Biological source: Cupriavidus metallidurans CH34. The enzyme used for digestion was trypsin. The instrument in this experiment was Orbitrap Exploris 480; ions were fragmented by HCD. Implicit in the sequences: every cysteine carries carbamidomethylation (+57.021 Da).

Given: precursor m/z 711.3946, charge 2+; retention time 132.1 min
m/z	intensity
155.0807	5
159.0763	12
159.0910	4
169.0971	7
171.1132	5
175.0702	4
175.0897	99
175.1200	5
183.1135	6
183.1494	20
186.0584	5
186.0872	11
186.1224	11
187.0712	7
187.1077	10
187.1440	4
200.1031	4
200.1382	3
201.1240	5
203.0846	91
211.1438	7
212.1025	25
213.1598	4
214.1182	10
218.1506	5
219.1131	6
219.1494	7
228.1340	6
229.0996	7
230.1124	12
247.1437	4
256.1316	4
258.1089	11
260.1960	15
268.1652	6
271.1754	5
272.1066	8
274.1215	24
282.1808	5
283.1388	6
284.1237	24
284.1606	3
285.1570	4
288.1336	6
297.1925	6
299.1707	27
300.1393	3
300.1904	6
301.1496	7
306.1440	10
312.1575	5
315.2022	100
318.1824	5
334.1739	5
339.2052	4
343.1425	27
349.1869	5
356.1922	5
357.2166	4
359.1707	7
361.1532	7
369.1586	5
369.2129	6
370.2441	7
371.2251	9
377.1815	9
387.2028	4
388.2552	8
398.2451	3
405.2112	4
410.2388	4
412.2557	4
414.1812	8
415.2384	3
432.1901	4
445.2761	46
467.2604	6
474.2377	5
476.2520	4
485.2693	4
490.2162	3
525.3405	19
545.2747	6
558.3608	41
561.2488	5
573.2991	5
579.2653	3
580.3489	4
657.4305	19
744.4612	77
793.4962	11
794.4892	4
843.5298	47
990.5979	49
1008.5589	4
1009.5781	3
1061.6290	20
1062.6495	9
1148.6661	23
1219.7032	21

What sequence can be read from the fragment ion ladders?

The neutral mass is 1420.775 Da for the 2+ precursor at m/z 711.3946.

Beginning at water plus a proton (19.018), read the y ions from the C-terminus:
y2 260.1960: +241.1782 = a gap that could be K + L/I
y3 388.2552: +128.0592 = Q
y4 445.2761: +57.0209 = G
y5 558.3608: +113.0847 = L/I
y6 657.4305: +99.0697 = V
y7 744.4612: +87.0307 = S
y8 843.5298: +99.0686 = V
y9 990.5979: +147.0681 = F
y10 1061.6290: +71.0311 = A
y11 1148.6661: +87.0371 = S
y12 1219.7032: +71.0371 = A
Difference between MH+ and the last y ion: 202.08 = a gap that could be A + M, or D + S, or T + T

Reading from the N-terminal end, the b series starts at a proton (1.007):
b2 203.0846: +202.0773 = a gap that could be A + M, or D + S, or T + T
b3 274.1215: +71.0369 = A
b4 361.1532: +87.0317 = S
b5 432.1901: +71.0369 = A

Combined: <gap 202.0773>ASAFVSVLGQ<gap 241.1782>. These steps give only the mass of each gap. Read L as L or I.

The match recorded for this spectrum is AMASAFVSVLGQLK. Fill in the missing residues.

- AM: calculated 202.078, observed 202.0773
- LK: calculated 241.179, observed 241.1782
Peptide mass: 1420.775 Da (calculated).

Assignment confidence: 0.99
Matched peaks:
mz,ion
260.1960,y2
388.2552,y3
445.2761,y4
558.3608,y5
657.4305,y6
744.4612,y7
843.5298,y8
990.5979,y9
1061.6290,y10
1148.6661,y11
1219.7032,y12
203.0846,b2
274.1215,b3
361.1532,b4
432.1901,b5
370.2441,y3-H2O
371.2251,y3-NH3
343.1425,b4-H2O
414.1812,b5-H2O
561.2488,b6-H2O
175.0897,a2
159.0763,int(AS)
169.0971,int(VS-H2O)
171.1132,int(LG)
186.0872,int(GQ)
187.1077,int(VS)
212.1025,int(ASA-H2O)
213.1598,int(VL)
219.1131,int(AF)
219.1494,int(FV-CO)
230.1124,int(ASA)
247.1437,int(FV)
282.1808,int(SVL-H2O)
288.1336,int(SAF-H2O)
299.1707,int(LGQ)
300.1904,int(SVL)
306.1440,int(SAF)
318.1824,int(AFV)
334.1739,int(FVS)
377.1815,int(ASAF)
405.2112,int(SAFV)
412.2557,int(LGQL)